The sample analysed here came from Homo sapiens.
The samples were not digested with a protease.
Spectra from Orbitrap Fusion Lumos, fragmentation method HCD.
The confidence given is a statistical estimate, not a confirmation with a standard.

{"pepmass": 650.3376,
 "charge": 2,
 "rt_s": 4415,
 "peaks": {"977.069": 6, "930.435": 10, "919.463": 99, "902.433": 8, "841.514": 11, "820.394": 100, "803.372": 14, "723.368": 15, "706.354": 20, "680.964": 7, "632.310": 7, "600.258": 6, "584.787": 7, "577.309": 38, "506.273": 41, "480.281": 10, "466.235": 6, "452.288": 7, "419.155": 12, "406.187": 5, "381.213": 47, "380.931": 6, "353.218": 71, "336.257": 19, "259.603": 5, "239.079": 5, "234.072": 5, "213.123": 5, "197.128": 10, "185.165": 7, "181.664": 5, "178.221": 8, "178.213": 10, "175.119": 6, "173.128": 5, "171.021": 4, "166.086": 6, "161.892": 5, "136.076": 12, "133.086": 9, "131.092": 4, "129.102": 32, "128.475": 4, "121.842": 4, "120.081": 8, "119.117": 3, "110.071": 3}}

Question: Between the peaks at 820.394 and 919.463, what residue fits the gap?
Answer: The spacing comes out at 99.069. That corresponds to valine (V), residue mass 99.068.

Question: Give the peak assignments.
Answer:
  120.081 Imm-F
  175.119 y1
  197.128 a2
  353.218 a4
  381.213 b4
  452.288 a5
  480.281 b5
  506.273 y4
  577.309 y5
  706.354 y6
  723.368 b7
  803.372 y7-NH3
  820.394 y7
  902.433 y8-NH3
  919.463 y8

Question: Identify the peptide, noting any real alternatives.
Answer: [Gln->pyro-Glu]-QIGVVNEAPFSR (0.99)

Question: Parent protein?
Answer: Desmocollin-2 (DSC2, Q02487), residues 434 to 445.

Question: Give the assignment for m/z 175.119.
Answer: Ion: y1. m/z: 175.119. Corresponds to the last residue (R), charge 1+.

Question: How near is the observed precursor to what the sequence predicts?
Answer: The calculated m/z equals 650.3382; accordingly, the error equals -1.0 ppm.